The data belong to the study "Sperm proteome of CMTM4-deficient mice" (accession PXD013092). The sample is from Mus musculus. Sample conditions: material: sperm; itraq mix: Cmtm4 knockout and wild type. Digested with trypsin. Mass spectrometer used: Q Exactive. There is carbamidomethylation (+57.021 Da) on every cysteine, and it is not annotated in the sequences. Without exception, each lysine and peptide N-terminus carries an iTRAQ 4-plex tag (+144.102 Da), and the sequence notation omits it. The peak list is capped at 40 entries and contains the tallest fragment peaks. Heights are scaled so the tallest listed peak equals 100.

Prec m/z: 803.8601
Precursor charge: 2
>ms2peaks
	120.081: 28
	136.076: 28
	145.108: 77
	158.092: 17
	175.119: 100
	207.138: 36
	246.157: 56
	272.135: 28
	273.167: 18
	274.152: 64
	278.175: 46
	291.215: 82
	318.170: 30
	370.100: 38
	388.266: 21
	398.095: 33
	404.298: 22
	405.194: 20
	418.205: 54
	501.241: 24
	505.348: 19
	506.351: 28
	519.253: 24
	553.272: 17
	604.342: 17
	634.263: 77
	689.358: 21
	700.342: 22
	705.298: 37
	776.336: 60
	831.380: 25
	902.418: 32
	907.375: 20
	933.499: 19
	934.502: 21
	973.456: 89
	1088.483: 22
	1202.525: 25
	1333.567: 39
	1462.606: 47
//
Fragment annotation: y1 +R = 175.119; y4 +YTN = 553.272; y5 +F = 700.342; y6 +M = 831.380; y7 +A = 902.418; y8 +A = 973.456; y9 +D = 1088.483; y10 +N = 1202.525; y11 +M = 1333.567; b1 +E = 274.152; b2 +M = 405.194; b4 +ND = 634.263; b5 +A = 705.298; b6 +A = 776.336; b7 +M = 907.375; y1-17 = 158.092; y2-17 = 272.135; a1 = 246.157; imm(F) = 120.081; imm(Y) = 136.076; whole tag = 145.108
Suggested sequence: EMNDAAMFYTNR
Probability: 0.99
Next best: none in contention
Modified residues: only the fixed ones
Cleavages seen: 9 of 11
Organism: Mus musculus
Stretches of unproven order: Y9-N11